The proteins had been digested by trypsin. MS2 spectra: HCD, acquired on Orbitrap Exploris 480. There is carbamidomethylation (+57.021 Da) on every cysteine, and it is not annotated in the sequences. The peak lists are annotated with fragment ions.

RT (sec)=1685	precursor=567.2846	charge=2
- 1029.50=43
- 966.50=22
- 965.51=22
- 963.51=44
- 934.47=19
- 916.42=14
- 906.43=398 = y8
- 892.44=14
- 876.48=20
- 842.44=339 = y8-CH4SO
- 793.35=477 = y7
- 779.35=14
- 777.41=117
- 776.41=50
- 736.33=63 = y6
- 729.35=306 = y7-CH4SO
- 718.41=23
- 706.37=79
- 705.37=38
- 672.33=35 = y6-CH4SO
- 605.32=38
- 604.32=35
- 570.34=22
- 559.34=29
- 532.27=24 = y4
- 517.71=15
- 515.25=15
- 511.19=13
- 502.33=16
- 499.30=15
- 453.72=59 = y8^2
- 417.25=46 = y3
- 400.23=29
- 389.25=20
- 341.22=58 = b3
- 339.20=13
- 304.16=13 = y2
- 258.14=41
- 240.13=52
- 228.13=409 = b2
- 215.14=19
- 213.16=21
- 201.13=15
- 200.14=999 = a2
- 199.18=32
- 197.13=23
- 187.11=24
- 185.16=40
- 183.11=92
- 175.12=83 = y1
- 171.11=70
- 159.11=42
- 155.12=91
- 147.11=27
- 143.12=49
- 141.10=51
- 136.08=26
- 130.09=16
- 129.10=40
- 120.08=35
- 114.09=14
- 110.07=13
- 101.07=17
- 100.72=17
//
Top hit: NIIGGM(+15.99)DLER (prob. 99%)
Mods: oxidation on M6 | Formula: C46H80N14O17S | Calculated mass: 1132.5547 Da | Matched intensity: 67% | Bonds covered: 7 of 9 | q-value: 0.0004 | Neutral mass: 1132.555 Da | Stretches of unproven order: N1-I2, G5-M6
Apparently also in the isolation window: VASVATGFPAGR [z=2] - b2 171.11, b3 258.14, y4 400.23, y6 604.32, y7 705.37, y8 776.41